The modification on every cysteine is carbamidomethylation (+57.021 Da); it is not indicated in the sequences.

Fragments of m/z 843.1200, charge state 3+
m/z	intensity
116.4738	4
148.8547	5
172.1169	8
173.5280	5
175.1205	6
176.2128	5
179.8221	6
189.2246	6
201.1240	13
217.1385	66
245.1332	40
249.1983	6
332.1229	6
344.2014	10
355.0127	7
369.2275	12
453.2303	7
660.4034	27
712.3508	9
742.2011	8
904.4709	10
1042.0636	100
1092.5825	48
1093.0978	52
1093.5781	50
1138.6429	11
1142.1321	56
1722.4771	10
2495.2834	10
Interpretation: MIVTPQSNRPVMGIVQ(deam)DTLTAVR
Match confidence: 65%
Also possible: MIVTPQSN(deam)RPVMGIVQDTLTAVR (confidence 15%); MIVTPQ(deam)SNRPVMGIVQDTLTAVR (confidence 10%)
Protein: DNA-directed RNA polymerase II subunit RPB1 (POLR2A, P24928); Protein positions: 524-546; Organism: Homo sapiens
Annotated peaks, assuming the first:
116.4738	4	?
148.8547	5	?
172.1169	8	?
173.5280	5	?
175.1205	6	y1+
176.2128	5	?
179.8221	6	?
189.2246	6	?
201.1240	13	int VT
217.1385	66	a2+
245.1332	40	b2+
249.1983	6	?
332.1229	6	?
344.2014	10	b3+
355.0127	7	?
369.2275	12	?
453.2303	7	?
660.4034	27	y6+
712.3508	9	?
742.2011	8	?
904.4709	10	y8+
1042.0636	100	y19++
1092.5825	48	y20++
1093.0978	52	?
1093.5781	50	?
1138.6429	11	?
1142.1321	56	y21++
1722.4771	10	?
2495.2834	10	?

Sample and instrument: The specimen is from Homo sapiens. Proteolytic enzyme: trypsin. Precursors were fragmented using HCD.